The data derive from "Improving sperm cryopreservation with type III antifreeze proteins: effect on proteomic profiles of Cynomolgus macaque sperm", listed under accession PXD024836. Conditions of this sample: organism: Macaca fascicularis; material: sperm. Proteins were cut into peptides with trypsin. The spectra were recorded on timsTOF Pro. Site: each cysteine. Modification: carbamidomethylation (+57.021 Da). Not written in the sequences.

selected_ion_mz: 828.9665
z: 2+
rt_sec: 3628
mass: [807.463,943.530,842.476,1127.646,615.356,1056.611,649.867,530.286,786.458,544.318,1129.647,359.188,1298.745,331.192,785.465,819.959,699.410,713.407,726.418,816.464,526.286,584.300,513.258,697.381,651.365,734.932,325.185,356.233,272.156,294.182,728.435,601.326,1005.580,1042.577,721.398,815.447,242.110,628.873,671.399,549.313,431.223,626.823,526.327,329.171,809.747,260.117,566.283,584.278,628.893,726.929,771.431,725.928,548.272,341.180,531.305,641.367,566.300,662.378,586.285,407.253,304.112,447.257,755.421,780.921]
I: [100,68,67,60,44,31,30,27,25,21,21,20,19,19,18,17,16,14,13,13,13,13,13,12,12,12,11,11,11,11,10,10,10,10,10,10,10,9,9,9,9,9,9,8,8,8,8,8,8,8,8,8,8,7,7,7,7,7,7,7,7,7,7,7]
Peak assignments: y9 (943.53); y8 (842.48); y11 (1127.65); y5 (615.36); y10 (1056.61); y12++ (649.87); b5 (530.29); y4 (544.32); b4 (359.19); y12 (1298.75); a4 (331.19); y7 (785.47); parent-H2O++ (819.96); y13++ (699.41); y14-NH3++ (726.42); b6-NH3 (584.30); b5-NH3 (513.26); b7-NH3 (697.38); y14++ (734.93); internal TAV (272.16); y2 (294.18); y6 (728.44); b6 (601.33); b11 (1042.58); b8 (815.45); b3-H2O (242.11); b3 (260.12); y14-H2O++ (725.93); b4-H2O (341.18); y12-NH3++ (641.37)
Peptide: STAVK(+43.01)ALTGGIAHLFK 90%
Modified residues: carbamylation on K5; Formula: C75H125N21O21; Error: -10.5 ppm; Bond coverage: 12 of 15; Observed mass: 1655.918 Da; Order taken from the database: S1-T2, H13-L14, F15-K16